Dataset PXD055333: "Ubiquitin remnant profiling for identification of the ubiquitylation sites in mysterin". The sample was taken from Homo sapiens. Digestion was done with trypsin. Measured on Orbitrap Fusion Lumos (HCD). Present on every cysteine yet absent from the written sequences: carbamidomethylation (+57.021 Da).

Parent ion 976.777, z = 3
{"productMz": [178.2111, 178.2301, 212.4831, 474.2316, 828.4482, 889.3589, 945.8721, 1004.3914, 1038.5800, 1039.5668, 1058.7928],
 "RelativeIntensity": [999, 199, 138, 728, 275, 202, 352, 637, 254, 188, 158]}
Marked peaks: 474.2316 [y4], 889.3589 [y8], 1004.3914 [y9], 945.8721 [y17^2], 828.4482 [b6], 1038.5800 [b8]
Leading candidate: IEEK[GG]LTPLPEDNSMNVDQDGDPSDR (60%)